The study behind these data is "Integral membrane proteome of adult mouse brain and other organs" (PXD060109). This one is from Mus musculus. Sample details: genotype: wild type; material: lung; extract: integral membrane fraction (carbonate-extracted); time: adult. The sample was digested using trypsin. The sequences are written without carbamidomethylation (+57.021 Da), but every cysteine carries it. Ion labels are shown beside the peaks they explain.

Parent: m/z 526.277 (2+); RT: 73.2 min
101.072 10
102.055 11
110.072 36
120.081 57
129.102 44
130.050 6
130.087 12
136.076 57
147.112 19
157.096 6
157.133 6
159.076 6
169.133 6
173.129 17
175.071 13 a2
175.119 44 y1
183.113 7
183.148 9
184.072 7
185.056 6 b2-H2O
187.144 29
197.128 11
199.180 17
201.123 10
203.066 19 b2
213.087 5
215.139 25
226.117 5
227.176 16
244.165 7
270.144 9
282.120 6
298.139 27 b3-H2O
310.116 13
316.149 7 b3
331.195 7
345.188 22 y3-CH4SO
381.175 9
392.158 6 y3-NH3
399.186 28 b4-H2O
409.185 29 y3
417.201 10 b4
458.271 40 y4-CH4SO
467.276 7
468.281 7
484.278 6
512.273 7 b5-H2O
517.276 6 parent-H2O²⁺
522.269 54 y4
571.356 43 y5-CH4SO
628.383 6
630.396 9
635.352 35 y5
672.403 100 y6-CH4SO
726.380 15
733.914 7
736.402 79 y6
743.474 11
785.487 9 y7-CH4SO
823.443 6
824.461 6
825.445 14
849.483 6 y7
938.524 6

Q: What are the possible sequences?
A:
1. DSITLISM[Oxidation]R - 99%

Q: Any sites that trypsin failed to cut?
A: No.

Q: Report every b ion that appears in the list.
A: b2, b3 and b4.